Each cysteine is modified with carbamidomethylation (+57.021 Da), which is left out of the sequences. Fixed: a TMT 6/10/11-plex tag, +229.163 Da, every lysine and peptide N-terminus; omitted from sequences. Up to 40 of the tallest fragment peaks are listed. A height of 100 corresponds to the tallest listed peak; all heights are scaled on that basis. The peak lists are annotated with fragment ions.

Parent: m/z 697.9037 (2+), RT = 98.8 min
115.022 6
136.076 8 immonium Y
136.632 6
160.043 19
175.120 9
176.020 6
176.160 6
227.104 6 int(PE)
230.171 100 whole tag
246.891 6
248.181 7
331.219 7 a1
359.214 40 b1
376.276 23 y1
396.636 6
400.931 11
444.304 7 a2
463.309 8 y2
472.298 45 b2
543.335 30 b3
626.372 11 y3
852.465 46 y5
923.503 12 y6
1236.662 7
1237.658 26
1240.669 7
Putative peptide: ELAPEYSK
ID confidence: 99%
Elemental formula: C58[13C]8H105N11[15N]2O19 | Precursor error: +5.0 ppm | Matched intensity: 74% | Bond coverage: 6 of 7 | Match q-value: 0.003 | Protein: Protein disulfide-isomerase A2 (Pdia2, D3Z6P0) | Species: Mus musculus | Precursor neutral mass: 1393.793 Da | Stretches of unproven order: P4-E5

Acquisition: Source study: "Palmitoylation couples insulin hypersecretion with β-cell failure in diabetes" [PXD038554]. Organism of origin: Mus musculus. Sample conditions: material: pancreatic islets; extract: acyl-RAC palmitoylated protein enrichment. Proteolysis: trypsin. The peptides were measured on Q Exactive HF.